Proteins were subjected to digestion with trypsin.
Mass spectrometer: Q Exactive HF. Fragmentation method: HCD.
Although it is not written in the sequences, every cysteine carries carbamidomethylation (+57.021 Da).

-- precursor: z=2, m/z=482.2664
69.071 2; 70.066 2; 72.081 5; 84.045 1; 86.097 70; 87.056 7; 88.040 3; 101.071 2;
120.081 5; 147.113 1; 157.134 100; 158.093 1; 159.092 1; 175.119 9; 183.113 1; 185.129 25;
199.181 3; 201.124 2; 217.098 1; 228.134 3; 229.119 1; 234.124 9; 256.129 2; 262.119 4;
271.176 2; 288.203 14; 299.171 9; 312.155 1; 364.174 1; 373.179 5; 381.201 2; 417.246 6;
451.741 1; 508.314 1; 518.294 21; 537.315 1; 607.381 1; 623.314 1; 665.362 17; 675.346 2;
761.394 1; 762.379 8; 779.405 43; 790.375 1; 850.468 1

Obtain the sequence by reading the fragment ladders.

The neutral mass of the precursor (m/z 482.2664, 2+) is 962.518 Da.

y series (read from the C-terminus; start 19.018, water plus a proton):
y1 175.119: +156.101 = R
y2 288.203: +113.084 = L/I
y3 417.246: +129.043 = E
y4 518.294: +101.048 = T
y5 665.362: +147.068 = F
y6 779.405: +114.043 = N
Going from the last y ion to the whole peptide (MH+): 184.12 = possibly A + L/I (order not shown)

b ions, from the N-terminus, starting at a proton (1.007):
b2 185.129: +184.122 = possibly A + L/I (order not shown)
b3 299.171: +114.042 = N

Reading, N- to C-terminus: [184.122 Da]NFTELR (unresolved stretches are given as masses). L stands for leucine or isoleucine, which have the same mass.

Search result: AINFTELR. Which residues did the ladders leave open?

AI accounts for the 184.122 gap (calc. 184.121).
Calculated mass 962.519 Da; observed 962.518 Da.

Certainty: 99%
Labelled peaks:
imm. E-18 84.05
imm. L/I 86.10
imm. N 87.06
imm. F 120.08
a2 157.13
y1-17 158.09
y1 175.12
b2 185.13
internal IN 228.13
internal NF-28 234.12
internal NF 262.12
a3 271.18
y2 288.20
b3 299.17
y6-18(2+) 381.20
y3 417.25
y4 518.29
y5 665.36
y6-18 761.39
y6-17 762.38
y6 779.41